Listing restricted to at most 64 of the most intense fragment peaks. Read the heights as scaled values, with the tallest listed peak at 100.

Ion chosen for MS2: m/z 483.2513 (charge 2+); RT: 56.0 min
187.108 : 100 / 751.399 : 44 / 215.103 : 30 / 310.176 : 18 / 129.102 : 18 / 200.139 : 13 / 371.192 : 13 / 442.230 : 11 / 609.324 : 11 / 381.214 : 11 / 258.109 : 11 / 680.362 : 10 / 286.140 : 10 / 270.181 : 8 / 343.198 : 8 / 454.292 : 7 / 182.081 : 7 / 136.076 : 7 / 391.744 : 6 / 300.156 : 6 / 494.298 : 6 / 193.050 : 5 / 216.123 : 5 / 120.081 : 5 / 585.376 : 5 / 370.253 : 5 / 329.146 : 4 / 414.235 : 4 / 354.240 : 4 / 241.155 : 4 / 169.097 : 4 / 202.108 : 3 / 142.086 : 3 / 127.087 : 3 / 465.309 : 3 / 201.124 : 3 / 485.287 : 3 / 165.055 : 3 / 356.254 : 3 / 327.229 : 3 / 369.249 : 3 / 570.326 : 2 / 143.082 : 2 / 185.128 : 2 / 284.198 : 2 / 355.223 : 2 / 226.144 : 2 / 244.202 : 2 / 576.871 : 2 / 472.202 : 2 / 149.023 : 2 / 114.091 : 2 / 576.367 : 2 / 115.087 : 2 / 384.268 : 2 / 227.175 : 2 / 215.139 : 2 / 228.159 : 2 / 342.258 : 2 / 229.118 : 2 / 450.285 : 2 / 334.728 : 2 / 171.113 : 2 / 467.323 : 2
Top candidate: DVAADIAKY
Confidence in the match: 0.99
Could also be: none
Calculated monoisotopic mass: 964.4866 Da
Precursor error: +1.5 ppm
Cleavages seen: 7 of 8
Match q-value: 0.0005
Protein match: MYND-type zinc finger-containing chromatin reader ZMYND8 (ZMYND8, Q9ULU4)
Residues: 921-929
Measured neutral mass: 964.488 Da
Assigned peaks: 182.08 -> y1, 310.18 -> y2, 381.21 -> y3, 494.30 -> y4, 609.32 -> y5, 680.36 -> y6, 751.40 -> y7, 215.10 -> b2, 286.14 -> b3, 472.20 -> b5, 187.11 -> a2, 115.09 -> int. AA-CO, 143.08 -> int. AA, 171.11 -> int. VA, 185.13 -> int. IA, 200.14 -> int. AK, 201.12 -> int. DI-CO, 229.12 -> int. DI, 258.11 -> int. AAD, 300.16 -> int. ADI, 371.19 -> int. AADI, 136.08 -> immonium Y

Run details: The sample is from Homo sapiens. The sample: extract: HLA-I bound peptides (immunoprecipitation). These peptides were analyzed without prior protease digestion. Fragmentation was carried out by HCD, with Orbitrap Fusion Lumos as the instrument.